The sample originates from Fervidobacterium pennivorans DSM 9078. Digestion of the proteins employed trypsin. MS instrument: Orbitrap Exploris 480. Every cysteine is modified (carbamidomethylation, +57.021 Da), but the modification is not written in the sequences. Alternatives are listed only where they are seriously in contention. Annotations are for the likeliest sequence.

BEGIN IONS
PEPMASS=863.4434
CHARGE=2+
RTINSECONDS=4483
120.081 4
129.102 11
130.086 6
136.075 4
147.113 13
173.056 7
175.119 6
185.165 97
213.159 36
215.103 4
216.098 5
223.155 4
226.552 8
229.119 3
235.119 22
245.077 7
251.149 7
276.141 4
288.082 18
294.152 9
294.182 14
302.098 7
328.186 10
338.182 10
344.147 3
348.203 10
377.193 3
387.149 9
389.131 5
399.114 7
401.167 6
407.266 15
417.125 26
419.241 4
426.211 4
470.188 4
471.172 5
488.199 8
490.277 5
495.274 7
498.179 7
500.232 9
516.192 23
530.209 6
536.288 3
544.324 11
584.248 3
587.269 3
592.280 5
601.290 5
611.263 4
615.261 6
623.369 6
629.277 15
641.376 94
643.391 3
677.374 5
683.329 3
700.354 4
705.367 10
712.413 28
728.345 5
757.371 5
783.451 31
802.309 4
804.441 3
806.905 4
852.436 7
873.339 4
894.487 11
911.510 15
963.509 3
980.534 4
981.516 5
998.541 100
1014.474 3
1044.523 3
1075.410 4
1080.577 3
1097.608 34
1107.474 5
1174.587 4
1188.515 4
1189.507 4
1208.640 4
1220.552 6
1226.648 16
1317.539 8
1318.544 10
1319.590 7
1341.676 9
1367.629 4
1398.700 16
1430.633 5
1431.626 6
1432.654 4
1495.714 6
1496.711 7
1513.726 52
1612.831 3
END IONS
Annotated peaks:
mz,ion
147.11,y1
294.18,y2
407.27,y3
544.32,y4
641.38,y5
712.41,y6
783.45,y7
911.51,y8
998.54,y9
1097.61,y10
1226.65,y11
1341.68,y12
1398.70,y13
1513.73,y14
757.37,y14(2+)
806.91,y15(2+)
213.16,b2
328.19,b3
500.23,b5
629.28,b6
728.35,b7
1014.47,b10
129.10,y1-H2O
130.09,y1-NH3
894.49,y8-NH3
980.53,y9-H2O
981.52,y9-NH3
1080.58,y10-NH3
1208.64,y11-H2O
1495.71,y14-H2O
1496.71,y14-NH3
611.26,b6-H2O
185.17,a2
700.35,a7
173.06,internal DG
215.10,internal VD
216.10,internal SQ
223.16,internal HL-CO
229.12,internal EV
235.12,internal PH
245.08,internal DE
251.15,internal HL
288.08,internal DGD
302.10,internal GDE
344.15,internal DEV
348.20,internal PHL
377.19,internal AAPH
387.15,internal VDGD
401.17,internal GDEV
417.13,internal DGDE
419.24,internal APHL
495.27,internal PHLF
120.08,imm F
Potential peptides:
- IVDGDEVSQAAPHLFK, probability 50%
- IVDGDEVSQAAPHIFK, probability 50%
Neutral mass: 1724.872 Da